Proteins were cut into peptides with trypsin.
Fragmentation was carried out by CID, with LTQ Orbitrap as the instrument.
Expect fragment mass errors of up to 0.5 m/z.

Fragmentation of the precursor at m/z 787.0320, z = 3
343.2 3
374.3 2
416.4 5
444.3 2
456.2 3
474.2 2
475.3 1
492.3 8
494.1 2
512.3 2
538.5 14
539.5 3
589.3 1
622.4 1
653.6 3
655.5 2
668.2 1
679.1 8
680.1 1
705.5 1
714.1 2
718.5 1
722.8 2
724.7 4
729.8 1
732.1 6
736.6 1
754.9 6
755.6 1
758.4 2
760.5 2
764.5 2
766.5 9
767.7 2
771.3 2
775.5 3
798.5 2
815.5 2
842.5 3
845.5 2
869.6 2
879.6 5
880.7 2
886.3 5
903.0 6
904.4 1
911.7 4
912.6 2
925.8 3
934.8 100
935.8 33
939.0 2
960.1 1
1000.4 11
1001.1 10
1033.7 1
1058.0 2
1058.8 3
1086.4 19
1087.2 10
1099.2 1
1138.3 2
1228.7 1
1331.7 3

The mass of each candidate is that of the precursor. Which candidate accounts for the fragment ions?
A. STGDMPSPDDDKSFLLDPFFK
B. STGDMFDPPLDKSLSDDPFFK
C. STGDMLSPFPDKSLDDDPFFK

A. Matched ions (b and y): 17 for A, 11 for B and 10 for C.

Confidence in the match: 99%
Marked peaks: y16 2+ 934.8, y19 2+ 1086.4, y4 538.5, y17 2+ 1000.4, y6 766.5, y11 2+ 679.1, b5 492.3, b14-H2O 2+ 732.1, y7 879.6, y15 2+ 886.3, y19 3+ 724.7, b17 2+ 911.7, y4 isotope 539.5, y5 653.6, b4-H2O 343.2, y14 2+ 842.5, y18 2+ 1058.0, y7 isotope 880.7